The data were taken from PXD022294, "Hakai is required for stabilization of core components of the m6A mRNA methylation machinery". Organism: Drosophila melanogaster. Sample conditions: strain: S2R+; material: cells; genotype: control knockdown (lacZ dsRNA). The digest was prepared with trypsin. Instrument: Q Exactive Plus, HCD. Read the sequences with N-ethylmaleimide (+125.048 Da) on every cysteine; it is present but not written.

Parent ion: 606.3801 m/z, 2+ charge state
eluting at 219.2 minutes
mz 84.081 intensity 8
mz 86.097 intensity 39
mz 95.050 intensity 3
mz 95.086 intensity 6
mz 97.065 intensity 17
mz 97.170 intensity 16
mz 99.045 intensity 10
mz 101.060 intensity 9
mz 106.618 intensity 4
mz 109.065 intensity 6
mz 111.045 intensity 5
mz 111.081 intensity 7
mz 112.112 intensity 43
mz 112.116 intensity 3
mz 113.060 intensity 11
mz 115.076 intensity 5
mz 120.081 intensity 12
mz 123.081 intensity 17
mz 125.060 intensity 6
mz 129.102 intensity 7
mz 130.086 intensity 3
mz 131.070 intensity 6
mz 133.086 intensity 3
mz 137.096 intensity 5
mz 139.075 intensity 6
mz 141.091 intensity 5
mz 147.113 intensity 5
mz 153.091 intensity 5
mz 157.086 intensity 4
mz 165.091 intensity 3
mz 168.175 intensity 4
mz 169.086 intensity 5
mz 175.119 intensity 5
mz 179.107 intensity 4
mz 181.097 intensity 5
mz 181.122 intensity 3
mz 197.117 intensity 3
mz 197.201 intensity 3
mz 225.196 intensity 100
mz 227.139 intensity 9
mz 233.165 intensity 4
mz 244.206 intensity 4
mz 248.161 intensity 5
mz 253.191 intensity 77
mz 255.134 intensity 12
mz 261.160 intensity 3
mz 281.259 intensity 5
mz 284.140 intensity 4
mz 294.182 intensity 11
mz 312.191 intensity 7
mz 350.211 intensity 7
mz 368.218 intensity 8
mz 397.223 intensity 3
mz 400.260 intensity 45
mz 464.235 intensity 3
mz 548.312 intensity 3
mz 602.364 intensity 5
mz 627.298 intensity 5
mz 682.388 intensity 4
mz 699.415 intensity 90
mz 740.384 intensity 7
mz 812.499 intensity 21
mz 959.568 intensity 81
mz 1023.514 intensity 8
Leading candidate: [Delta:H(2)C(2)]-LIFLPSILNR
Confidence: fairly high
PTMs: an acetaldehyde adduct on the N-terminus
Precursor error: +1.5 ppm
Intensity explained: 64%
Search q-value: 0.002
Order not shown by the fragments: L1-I2, S6-N9
Assignments: 86.10 is imm L/I | 112.11 is a1 | 120.08 is imm F | 175.12 is y1 | 225.20 is a2 | 233.17 is internal-IF-CO | 253.19 is b2 | 261.16 is internal-IF | 350.21 is y6++ | 400.26 is b3 | 602.36 is y5 | 682.39 is y6-NH3 | 699.42 is y6 | 812.50 is y7 | 959.57 is y8